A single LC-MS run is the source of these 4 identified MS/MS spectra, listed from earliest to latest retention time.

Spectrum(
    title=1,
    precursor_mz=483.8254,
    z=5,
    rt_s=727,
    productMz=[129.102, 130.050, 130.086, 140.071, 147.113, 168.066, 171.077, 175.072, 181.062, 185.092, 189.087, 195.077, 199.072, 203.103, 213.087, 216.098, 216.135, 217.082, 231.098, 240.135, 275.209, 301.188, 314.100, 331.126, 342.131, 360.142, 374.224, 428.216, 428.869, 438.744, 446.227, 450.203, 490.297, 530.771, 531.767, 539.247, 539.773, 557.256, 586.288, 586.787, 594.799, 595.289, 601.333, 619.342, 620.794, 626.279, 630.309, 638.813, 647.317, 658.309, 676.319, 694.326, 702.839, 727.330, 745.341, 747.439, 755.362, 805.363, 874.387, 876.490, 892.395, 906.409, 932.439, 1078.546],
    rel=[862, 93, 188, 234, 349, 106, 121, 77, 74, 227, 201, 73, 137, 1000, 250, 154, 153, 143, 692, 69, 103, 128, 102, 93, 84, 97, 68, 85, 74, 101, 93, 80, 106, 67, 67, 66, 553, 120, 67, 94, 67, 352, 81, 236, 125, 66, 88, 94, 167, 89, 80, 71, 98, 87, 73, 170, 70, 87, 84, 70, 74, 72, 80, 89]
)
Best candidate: TEETSKETSESQDSEKENTKK, probability 0.99
Precursor mass error: -1.1 ppm
Explained intensity: 74%
Interpreted peaks:
- 147.11: y1
- 275.21: y2
- 490.30: y4
- 619.34: y5
- 747.44: y6
- 374.22: y6^2+
- 876.49: y7
- 438.74: y7^2+
- 1078.55: y9
- 539.77: y9^2+
- 647.32: y11^2+
- 755.36: y13^2+
- 231.10: b2
- 360.14: b3
- 676.32: b6
- 805.36: b7
- 906.41: b8
- 129.10: y1-H2O
- 130.09: y1-NH3
- 601.33: y5-H2O
- 530.77: y9-H2O^2+
- 594.80: y10-H2O^2+
- 595.29: y10-NH3^2+
- 638.81: y11-NH3^2+
- 702.84: y12-H2O^2+
- 213.09: b2-H2O
- 342.13: b3-H2O
- 658.31: b6-H2O
- 203.10: a2
- 171.08: internal TS-H2O
- 189.09: internal TS
- 199.07: internal SE-H2O
- 216.10: internal SQ
- 216.14: internal SK
- 217.08: internal SE
- 331.13: internal SQD
- 446.23: internal ETSK

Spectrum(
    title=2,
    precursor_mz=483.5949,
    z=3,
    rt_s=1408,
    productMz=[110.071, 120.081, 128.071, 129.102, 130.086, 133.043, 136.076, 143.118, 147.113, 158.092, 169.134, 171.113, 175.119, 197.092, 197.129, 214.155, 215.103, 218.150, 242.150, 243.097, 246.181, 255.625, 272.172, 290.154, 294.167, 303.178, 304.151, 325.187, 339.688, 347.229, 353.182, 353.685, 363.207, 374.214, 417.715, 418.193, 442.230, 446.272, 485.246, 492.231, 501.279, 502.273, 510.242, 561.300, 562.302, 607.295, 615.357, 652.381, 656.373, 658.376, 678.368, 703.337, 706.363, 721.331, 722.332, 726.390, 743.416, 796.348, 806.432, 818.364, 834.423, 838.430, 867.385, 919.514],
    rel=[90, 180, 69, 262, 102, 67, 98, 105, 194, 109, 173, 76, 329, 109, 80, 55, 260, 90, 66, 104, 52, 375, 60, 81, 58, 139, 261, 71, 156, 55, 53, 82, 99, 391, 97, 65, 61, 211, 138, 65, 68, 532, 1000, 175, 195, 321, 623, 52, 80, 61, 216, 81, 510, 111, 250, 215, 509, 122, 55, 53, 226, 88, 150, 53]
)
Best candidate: RHTDPVQLQAAGR, probability 0.99
Precursor mass error: -1.1 ppm
Explained intensity: 62%
Interpreted peaks:
- 175.12: y1
- 303.18: y3
- 374.21: y4
- 502.27: y5
- 615.36: y6
- 743.42: y7
- 294.17: b2
- 510.24: b4
- 255.63: b4^2+
- 607.30: b5
- 304.15: b5^2+
- 706.36: b6
- 353.69: b6^2+
- 834.42: b7
- 417.72: b7^2+
- 158.09: y1-NH3
- 485.25: y5-NH3
- 726.39: y7-NH3
- 492.23: b4-H2O
- 678.37: a6
- 806.43: a7
- 169.13: internal PV-CO
- 197.13: internal PV
- 214.16: internal QL-CO
- 242.15: internal QL
- 325.19: internal PVQ
- 110.07: imm H

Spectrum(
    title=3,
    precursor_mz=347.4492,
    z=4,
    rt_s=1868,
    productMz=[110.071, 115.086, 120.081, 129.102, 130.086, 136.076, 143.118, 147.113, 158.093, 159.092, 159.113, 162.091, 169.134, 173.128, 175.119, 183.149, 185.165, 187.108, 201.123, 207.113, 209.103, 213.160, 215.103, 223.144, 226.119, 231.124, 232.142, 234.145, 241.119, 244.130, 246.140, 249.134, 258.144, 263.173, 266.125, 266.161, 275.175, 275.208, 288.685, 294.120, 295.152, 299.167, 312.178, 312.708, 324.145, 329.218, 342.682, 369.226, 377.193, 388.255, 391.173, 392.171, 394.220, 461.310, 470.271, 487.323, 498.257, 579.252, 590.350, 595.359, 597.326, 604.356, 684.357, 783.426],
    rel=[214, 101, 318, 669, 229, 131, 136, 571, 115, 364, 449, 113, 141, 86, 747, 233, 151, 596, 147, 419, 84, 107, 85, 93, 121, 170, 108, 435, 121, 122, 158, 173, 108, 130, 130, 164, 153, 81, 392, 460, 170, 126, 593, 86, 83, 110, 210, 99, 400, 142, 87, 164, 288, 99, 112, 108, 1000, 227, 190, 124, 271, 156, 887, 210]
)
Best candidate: KHAGPIVSVWHR, probability 0.99
Precursor mass error: -0.2 ppm
Explained intensity: 53%
Interpreted peaks:
- 175.12: y1
- 312.18: y2
- 498.26: y3
- 597.33: y4
- 299.17: y4^2+
- 684.36: y5
- 342.68: y5^2+
- 783.43: y6
- 266.16: b2
- 394.22: b4
- 246.14: b5^2+
- 604.36: b6
- 158.09: y1-NH3
- 295.15: y2-NH3
- 241.12: y3-NH3^2+
- 249.13: b2-NH3
- 377.19: b4-NH3
- 159.11: internal VS-CO
- 185.17: internal IV-CO
- 187.11: internal VS
- 209.10: internal HA
- 213.16: internal IV
- 226.12: internal AGP
- 266.13: internal HAG
- 324.15: internal WH
- 110.07: imm H
- 159.09: imm W

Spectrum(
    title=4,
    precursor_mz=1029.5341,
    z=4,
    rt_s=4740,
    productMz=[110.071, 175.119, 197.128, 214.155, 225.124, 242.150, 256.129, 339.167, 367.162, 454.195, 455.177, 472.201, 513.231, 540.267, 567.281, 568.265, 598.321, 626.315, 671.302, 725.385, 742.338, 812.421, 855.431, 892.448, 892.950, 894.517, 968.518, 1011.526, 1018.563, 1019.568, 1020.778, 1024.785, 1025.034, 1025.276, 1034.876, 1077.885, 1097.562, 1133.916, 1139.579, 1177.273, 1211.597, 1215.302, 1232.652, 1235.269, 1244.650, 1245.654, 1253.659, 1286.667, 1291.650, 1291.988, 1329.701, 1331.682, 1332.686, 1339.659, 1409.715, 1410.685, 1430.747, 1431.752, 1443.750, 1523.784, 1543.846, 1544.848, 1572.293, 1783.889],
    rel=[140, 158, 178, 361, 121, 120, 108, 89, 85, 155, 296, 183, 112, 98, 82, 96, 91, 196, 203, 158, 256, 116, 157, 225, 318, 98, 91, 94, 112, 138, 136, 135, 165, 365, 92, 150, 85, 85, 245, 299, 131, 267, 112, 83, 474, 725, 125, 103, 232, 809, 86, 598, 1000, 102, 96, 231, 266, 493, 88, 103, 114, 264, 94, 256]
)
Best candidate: QIDDILSVASVRPAVLQVEC[Carbamidomethyl]HPYLAQNELIAHC[Carbamidomethyl]QAR at M+1, probability 0.90
Explained intensity: 49%
Interpreted peaks:
- 175.12: y1
- 671.30: y5
- 742.34: y6
- 855.43: y7
- 968.52: y8
- 1097.56: y9
- 1211.60: y10
- 1339.66: y11
- 1410.69: y12
- 1523.78: y13
- 1783.89: y15
- 892.45: y15^2+
- 1139.58: y30^3+
- 1177.27: y31^3+
- 1291.65: y34^3+
- 242.15: b2
- 472.20: b4
- 540.27: y9-H2O^2+
- 225.12: b2-NH3
- 339.17: b3-H2O
- 454.20: b4-H2O
- 455.18: b4-NH3
- 567.28: b5-H2O
- 568.27: b5-NH3
- 894.52: b17-H2O^2+
- 1443.75: b26-NH3^2+
- 214.16: a2
- 1024.79: prec-H2O^4+
- 1025.03: prec-NH3^4+
- 110.07: imm H
- 892.95: y15^2+ isotope
- 1025.28: prec-NH3^4+ isotope
- 1291.99: y34^3+ isotope

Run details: Derived from Homo sapiens. Enzyme used for proteolysis: trypsin. Spectra were acquired by HCD fragmentation.